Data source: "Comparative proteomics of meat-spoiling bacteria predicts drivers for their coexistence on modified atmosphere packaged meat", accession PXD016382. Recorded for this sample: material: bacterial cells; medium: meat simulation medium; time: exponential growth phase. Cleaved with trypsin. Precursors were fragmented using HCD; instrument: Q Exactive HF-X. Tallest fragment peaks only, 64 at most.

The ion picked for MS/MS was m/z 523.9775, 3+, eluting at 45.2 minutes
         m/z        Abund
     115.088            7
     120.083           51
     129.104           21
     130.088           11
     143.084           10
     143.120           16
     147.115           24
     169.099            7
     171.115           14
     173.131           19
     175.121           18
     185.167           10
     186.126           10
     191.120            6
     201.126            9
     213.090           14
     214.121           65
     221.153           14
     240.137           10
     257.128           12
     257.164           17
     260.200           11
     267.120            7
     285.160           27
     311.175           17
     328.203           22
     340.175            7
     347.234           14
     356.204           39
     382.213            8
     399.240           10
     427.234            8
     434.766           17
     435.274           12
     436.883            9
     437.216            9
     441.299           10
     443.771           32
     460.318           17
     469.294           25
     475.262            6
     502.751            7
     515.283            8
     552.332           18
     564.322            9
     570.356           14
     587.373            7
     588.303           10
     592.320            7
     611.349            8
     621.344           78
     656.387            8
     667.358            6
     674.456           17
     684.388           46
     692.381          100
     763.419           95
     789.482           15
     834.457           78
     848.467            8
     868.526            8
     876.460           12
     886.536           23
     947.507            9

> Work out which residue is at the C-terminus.
Lysine, symbol K.

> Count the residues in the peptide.
Number of residues: 14.

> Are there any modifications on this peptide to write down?
No modifications to list.

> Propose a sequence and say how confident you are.
RQAITNPDTIISIK, near certain

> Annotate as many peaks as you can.
b6 684.39, y8(2+) 443.77, b4 469.29, y1 147.12, y8 886.54, y1-H2O 129.10, b5-H2O 552.33, y6 674.46, y4 460.32, y8-H2O(2+) 434.77, y7 789.48, y3 347.23, y1-NH3 130.09, y2 260.20, a4 441.30, y8-H2O 868.53, b6-NH3 667.36